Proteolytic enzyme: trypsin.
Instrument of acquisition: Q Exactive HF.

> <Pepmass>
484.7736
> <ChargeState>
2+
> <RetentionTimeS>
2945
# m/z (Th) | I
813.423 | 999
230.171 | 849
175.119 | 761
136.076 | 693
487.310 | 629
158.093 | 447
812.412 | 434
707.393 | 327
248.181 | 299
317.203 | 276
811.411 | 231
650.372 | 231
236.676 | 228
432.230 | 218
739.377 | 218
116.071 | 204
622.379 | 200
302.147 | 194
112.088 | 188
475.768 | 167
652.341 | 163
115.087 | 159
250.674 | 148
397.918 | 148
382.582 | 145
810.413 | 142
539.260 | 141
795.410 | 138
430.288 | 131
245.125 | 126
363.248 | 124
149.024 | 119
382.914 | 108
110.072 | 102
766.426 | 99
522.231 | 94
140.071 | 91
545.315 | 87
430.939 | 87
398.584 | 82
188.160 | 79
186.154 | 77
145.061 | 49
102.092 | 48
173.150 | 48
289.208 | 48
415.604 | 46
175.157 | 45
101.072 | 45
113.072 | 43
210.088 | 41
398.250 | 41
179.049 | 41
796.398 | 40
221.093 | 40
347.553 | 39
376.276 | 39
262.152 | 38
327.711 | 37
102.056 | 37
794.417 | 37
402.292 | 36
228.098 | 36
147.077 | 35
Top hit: [TMT6plex]-SLGYGSR
Reliability: 99%
Modified residues: a TMT 6/10/11-plex tag on the N-terminus | Elemental formula: C39[13C]4H70N11[15N]O13 | Calculated monoisotopic mass: 967.5290 Da | Precursor mass error: +3.8 ppm | Bonds covered: 6 of 6 | Organism: Mus musculus
Ions assigned:
112.09 → immonium R-NH3
136.08 → immonium Y
145.06 → GS internal
158.09 → y1-NH3
175.12 → y1
221.09 → GY internal
230.17 → tag ion
245.13 → y2-NH3
262.15 → y2
289.21 → a1
302.15 → y3-NH3
317.20 → b1
402.29 → a2
430.29 → b2
475.77 → precursor-H2O++
487.31 → b3
522.23 → y5-NH3
539.26 → y5
622.38 → a4
650.37 → b4
652.34 → y6
707.39 → b5